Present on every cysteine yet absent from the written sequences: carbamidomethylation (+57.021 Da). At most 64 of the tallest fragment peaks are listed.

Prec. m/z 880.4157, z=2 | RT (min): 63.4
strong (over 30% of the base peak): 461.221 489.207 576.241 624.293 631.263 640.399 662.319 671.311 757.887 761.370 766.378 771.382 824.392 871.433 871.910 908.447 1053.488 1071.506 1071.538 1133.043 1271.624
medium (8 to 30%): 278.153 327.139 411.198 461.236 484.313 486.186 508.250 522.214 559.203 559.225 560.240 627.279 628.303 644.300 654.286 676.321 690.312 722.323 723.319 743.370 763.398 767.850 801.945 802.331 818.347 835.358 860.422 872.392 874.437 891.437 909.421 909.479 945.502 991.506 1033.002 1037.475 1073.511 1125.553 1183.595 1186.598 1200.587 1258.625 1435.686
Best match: NNPYSIYFVTDQNGK - confident, 99%
PTMs: none; Formula: C79H114N20O26; Theoretical neutral mass: 1758.8213 Da; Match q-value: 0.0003; Source protein: TonB-dependent receptor, plug (Fjoh_1438, A5FJZ8); Organism: Flavobacterium johnsoniae
Matched peaks:
461.236,int. PYSI
489.207,b4
576.241,b5
644.300,y6-H2O
662.319,y6
671.311,b6-H2O
743.370,y7-H2O
761.370,y7
766.378,y13(2+)
835.358,b7-NH3
871.910,parent-NH3(2+)
908.447,y8
1053.488,y9-H2O
1071.506,y9
1271.624,y11

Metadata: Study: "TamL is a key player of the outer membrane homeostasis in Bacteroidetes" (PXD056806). The sample derives from Flavobacterium johnsoniae. Experimental condition: medium: CYE medium. Cleaved with trypsin. Instrument: timsTOF Pro.